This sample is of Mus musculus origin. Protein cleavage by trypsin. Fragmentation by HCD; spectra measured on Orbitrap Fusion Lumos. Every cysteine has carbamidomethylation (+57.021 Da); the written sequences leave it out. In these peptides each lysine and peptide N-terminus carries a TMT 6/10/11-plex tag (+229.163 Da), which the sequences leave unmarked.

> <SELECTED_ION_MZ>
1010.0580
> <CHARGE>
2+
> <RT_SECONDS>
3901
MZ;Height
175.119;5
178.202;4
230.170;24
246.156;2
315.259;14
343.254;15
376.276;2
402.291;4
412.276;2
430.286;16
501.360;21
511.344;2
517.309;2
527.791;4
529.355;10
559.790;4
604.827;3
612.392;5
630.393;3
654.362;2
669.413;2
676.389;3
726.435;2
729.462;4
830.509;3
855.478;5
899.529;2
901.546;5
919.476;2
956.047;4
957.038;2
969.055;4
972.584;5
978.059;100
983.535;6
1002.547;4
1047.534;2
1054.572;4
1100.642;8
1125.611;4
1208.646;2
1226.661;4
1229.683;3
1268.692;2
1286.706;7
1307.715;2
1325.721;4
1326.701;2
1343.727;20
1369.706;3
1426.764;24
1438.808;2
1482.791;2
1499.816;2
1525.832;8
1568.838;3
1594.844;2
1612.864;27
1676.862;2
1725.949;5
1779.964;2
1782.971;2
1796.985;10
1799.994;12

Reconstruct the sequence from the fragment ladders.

Since the precursor at m/z 1010.0580 has charge 2+, its neutral mass is 2018.101 Da.

We read the y series from the C-terminus, starting from water plus a proton (19.018):
y1 175.119: +156.101 = R
y2 246.156: +71.037 = A
y 517.309: +271.153 = a gap, not read here
y 630.393: +113.084 = L/I
y 729.462: +99.069 = V
y 830.509: +101.047 = T
y 901.546: +71.037 = A
y 972.584: +71.038 = A
y 1100.642: +128.058 = Q
y 1229.683: +129.041 = E
y 1286.706: +57.023 = G
y 1343.727: +57.021 = G
y 1676.862: +333.135 = a mass that would fit F + W
MH+ exceeds the last y ion by 342.25, corresponding to L/I with the terminal +229.16

With a proton (1.007) as the starting point, the b ladder from the N-terminus reads:
b1 343.254: +342.247 = L/I with the terminal +229.16
b2 430.286: +87.032 = S
b3 529.355: +99.069 = V
b4 676.389: +147.034 = M(+15.99)
b 919.476: +243.087 = a mass that would fit D + Q, or E + N, or G + W
b 1047.534: +128.058 = Q

Reading, N- to C-terminus: LSVM(+15.99)GGEQAATVL(271.153 Da)AR (unresolved stretches are given as masses). Mass does not tell L from I, so L stands for either.

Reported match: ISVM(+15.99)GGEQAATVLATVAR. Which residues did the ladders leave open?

ATV accounts for the 271.153 gap (calc. 271.153).
The peptide's calculated mass is 2018.103 Da.

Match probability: 0.99
Fragment annotation: y1 175.12; whole tag 230.17; y2 246.16; a1 315.26; b1 343.25; a2 402.29; b2-H2O 412.28; b2 430.29; a3 501.36; b3-H2O 511.34; y5 517.31; b3 529.36; b4-CH4SO 612.39; y6 630.39; b5-CH4SO 669.41; b4 676.39; b6-CH4SO 726.44; y7 729.46; y8 830.51; b7-CH4SO 855.48; y9 901.55; b7 919.48; y10 972.58; precursor-CH4SO²⁺ 978.06; b8-CH4SO 983.54; b8 1047.53; b9-CH4SO 1054.57; y11 1100.64; b10-CH4SO 1125.61; b11-CH4SO 1226.66; y12 1229.68; y13-H2O 1268.69; y13 1286.71; y14-H2O 1325.72; y14-NH3 1326.70; y14 1343.73; y15-CH4SO 1426.76; b13-CH4SO 1438.81; y16-CH4SO 1525.83; y17-CH4SO 1612.86; y17 1676.86